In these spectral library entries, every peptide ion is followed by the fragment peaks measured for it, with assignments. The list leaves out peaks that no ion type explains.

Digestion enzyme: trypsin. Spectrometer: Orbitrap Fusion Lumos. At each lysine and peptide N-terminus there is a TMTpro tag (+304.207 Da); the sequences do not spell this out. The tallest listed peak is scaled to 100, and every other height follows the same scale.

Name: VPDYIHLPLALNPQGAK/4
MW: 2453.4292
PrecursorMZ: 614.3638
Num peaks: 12
110.071 23 immonium H
305.214 15 tag ion
402.747 24 y5++
404.283 39 b1+
451.319 100 y1+
515.287 48 b6++
571.834 17 b7++
579.377 51 y3+
676.895 16 b9++
707.432 14 y4+
779.423 17 b4+
892.510 27 b5+
Conf.: 99%

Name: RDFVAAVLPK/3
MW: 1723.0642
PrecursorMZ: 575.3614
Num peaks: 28
274.690 27 y2++
288.675 7 b2++
305.214 7 tag ion
362.209 3 b3++
403.229 5 b4-NH3++
411.743 7 b4++
447.261 21 b5++
451.319 33 y1+
482.779 71 b6++
532.314 56 b7++
548.372 100 y2+
588.856 17 b8++
661.456 12 y3+
706.384 5 b3-NH3+
805.451 5 b4-NH3+
822.478 2 b4+
831.560 1 y5+
865.519 2 a5+
876.487 6 b5-NH3+
893.512 6 b5+
936.555 10 a6+
947.525 7 b6-NH3+
964.552 30 b6+
1035.625 25 a7+
1046.594 3 b7-NH3+
1063.620 27 b7+
1148.709 24 a8+
1176.702 21 b8+
Conf.: 99%

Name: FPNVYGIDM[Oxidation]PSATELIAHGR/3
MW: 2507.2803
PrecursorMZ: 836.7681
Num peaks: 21
136.076 32 immonium Y
286.137 12 internal GID
305.215 18 tag ion
440.237 24 y4+
449.203 13 internal YGID
452.283 79 b1+
553.321 22 y5+
663.377 81 b3+
666.404 20 y6+
734.450 29 a4+
762.446 90 b4+
795.441 15 y7+
815.432 18 p-CH4SO+++
815.771 35 p-CH4SO+++ 13C
896.495 21 y8+
897.501 21 y8+ 13C
925.510 17 b5+
967.538 29 y9+
982.532 41 b6+
1151.615 100 y11+
1210.636 12 b8+
Conf.: 99%